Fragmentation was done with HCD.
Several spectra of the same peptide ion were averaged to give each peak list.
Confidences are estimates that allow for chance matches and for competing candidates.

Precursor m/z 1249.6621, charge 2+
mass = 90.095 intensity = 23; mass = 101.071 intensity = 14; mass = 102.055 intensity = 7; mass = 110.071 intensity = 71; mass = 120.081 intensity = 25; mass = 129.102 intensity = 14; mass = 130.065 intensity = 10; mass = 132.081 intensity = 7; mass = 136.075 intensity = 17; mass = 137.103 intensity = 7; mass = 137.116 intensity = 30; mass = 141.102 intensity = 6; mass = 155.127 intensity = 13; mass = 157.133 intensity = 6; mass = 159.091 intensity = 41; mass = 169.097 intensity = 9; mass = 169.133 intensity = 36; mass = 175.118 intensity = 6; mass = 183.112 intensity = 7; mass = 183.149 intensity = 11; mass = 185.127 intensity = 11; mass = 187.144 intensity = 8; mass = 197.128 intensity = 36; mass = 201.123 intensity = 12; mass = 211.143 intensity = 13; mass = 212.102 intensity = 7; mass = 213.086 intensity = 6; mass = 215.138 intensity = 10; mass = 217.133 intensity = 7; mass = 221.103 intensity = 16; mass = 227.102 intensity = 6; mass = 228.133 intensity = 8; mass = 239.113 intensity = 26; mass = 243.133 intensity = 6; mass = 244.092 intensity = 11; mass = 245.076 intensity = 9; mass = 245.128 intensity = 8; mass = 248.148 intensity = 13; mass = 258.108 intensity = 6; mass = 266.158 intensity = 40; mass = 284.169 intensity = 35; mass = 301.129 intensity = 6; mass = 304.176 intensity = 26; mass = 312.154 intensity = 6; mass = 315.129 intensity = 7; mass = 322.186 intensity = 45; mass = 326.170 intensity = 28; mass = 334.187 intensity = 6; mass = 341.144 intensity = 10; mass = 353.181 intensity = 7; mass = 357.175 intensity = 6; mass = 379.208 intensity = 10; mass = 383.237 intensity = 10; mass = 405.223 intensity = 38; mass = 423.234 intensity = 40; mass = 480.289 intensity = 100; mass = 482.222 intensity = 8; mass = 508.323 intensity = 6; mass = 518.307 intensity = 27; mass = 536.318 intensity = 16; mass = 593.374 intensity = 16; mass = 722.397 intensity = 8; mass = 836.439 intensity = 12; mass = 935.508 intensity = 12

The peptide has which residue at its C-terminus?
K (lysine).

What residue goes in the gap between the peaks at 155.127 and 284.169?
The interval measures 129.042 and matches glutamate (E), residue mass 129.043.

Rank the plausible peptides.
AIHTLWNVLDELDQAWLPVEK(+8)
Est. probability: 99%
Runners-up: -

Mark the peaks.
480.289 y4+
110.071 imm. H
322.186 b3+
159.091 imm. W
423.234 b4+
266.158 y2-H2O+
405.223 b4-H2O+
169.133 int. PV-CO
197.128 int. PV
284.169 y2+
137.116 y1-H2O+
326.170 int. PVE
518.307 b5-H2O+
304.176 b3-H2O+
239.113 int. HT
593.374 y5+
221.103 int. HT-H2O
536.318 b5+
101.071 imm. Q
211.143 int. LP
155.127 y1+
935.508 b8+
836.439 b7+
244.092 int. DQ
183.149 int. LP-CO
185.127 b2+
383.237 y3+
215.138 int. TL
245.076 int. DE
722.397 b6+
187.144 int. TL-CO
102.055 imm. E
315.129 int. DQA
243.133 int. EL
157.133 a2+
508.323 a5+
357.175 int. LDQ
301.129 int. WN

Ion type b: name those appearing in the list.
b2, b3, b4, b5, b6, b7 and b8.